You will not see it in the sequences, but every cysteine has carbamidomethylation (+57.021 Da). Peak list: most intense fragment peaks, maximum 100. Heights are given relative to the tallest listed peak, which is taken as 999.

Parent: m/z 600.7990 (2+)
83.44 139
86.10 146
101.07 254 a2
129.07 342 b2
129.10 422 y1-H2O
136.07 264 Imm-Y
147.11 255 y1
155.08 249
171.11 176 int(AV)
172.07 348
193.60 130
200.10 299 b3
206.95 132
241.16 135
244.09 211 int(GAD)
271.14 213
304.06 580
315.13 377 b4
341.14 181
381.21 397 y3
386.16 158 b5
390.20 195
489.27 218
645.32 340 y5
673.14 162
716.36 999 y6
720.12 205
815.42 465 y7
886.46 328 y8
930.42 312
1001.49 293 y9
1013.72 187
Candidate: AGADAVATYYAK
Reliability: high, 99%
Modifications: none; Formula: C54H81N13O18; Monoisotopic mass: 1199.5823 Da; Precursor mass error: +1.0 ppm; Intensity explained: 61%; Backbone bonds with an ion: 8 of 11; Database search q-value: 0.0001; Source protein: Delta-aminolevulinic acid dehydratase (PBGS, S8F7E9); Location: 626-637; Observed mass: 1199.583 Da

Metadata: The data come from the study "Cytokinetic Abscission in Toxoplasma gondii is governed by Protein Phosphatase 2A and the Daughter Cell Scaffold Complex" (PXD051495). The sample is from Toxoplasma gondii. Protease for the digest: trypsin. Tandem mass spectra were obtained on Q Exactive HF.